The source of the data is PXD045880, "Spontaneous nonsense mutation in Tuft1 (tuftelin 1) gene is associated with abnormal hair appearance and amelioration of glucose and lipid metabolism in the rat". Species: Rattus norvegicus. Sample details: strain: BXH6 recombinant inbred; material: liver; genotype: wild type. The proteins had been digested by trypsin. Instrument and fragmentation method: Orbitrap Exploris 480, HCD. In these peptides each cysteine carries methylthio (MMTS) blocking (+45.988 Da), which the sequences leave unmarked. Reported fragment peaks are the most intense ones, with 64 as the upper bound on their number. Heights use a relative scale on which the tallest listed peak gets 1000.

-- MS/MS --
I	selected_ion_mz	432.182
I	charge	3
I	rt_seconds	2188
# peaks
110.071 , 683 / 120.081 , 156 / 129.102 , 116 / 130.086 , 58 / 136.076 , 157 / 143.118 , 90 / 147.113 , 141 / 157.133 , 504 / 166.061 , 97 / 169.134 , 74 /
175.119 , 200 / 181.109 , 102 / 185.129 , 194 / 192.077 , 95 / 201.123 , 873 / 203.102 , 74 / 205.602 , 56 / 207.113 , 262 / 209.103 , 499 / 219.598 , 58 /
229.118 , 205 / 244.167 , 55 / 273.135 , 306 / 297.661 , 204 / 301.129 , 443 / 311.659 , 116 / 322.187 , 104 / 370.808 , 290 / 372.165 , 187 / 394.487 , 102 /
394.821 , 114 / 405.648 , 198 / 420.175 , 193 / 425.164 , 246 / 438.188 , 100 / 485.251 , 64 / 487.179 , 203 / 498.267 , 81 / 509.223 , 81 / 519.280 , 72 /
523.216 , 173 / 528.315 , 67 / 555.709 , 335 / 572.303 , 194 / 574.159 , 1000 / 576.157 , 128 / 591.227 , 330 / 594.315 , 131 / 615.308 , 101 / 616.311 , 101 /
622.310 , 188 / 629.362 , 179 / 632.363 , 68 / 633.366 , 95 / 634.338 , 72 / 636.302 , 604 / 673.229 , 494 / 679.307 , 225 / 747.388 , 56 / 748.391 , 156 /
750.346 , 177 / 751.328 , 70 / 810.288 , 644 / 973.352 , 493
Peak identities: 110.071 (immonium H); 136.076 (immonium Y); 157.133 (a2); 175.119 (y1); 181.109 (internal-AH-CO); 185.129 (b2); 209.103 (internal-AH); 273.135 (internal-HY-CO); 301.129 (internal-HY); 311.659 (b5++); 322.187 (b3); 370.808 (y8+++); 372.165 (internal-AHY); 394.487 (y9+++); 394.821 (y9+++ 13C); 405.648 (y6++); 425.164 (y3); 438.188 (internal-HYH); 485.251 (b4); 487.179 (y7++); 509.223 (internal-AHYH); 555.709 (y8++); 574.159 (y4); 591.227 (y9++); 594.315 (a5); 622.310 (b5); 673.229 (y5); 810.288 (y6); 973.352 (y7)
Rank 1: LAHYHVCCTR (prob. 99%)
PTMs: only the fixed ones | Share of listed intensity explained: 61% | Source protein: Bifunctional UDP-N-acetylglucosamine 2-epimerase/N-acetylmannosamine kinase (Gne, O35826) | Order not fixed by the main ion series: C8-T9